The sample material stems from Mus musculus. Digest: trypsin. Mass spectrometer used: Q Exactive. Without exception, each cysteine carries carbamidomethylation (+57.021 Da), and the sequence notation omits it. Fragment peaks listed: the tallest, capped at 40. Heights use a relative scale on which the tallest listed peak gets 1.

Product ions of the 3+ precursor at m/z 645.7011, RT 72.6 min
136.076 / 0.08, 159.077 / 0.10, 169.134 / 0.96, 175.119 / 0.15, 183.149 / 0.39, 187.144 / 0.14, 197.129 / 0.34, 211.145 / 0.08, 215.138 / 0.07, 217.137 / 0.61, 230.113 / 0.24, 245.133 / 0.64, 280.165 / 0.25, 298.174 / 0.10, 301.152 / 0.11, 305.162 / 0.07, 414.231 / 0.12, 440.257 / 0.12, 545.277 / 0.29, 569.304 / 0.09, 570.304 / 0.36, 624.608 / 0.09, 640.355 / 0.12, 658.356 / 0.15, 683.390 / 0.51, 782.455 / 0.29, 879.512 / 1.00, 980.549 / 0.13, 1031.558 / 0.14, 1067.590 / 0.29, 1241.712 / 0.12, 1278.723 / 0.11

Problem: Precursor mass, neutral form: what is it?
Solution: The calculation (m/z − 1.00728) × 3 returns 1934.081 Da.

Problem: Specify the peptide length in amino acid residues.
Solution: Number of residues: 18.

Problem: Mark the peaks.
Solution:
175.12 → y1+
570.30 → y4+
683.39 → y5+
782.46 → y6+
879.51 → y7+
440.26 → y7++
980.55 → y8+
1067.59 → y9+
245.13 → b2+
658.36 → b7+
305.16 → y2-NH3+
569.30 → b6-H2O+
640.36 → b7-H2O+
217.14 → a2+
159.08 → internal-TG
169.13 → internal-PV-CO
183.15 → internal-PI-CO
187.14 → internal-IT-CO
197.13 → internal-PV
211.15 → internal-PI
215.14 → internal-IT
230.11 → internal-TGA
280.17 → internal-PIS-H2O
298.17 → internal-PIS
301.15 → internal-TGAA

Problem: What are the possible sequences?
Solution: LMITGAAPISTPVLTFFR
Conf.: 0.99

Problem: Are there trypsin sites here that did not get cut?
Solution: No missed sites.

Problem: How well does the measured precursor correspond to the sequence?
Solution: Using the theoretical m/z of 645.6973, one obtains an error of +6.0 ppm.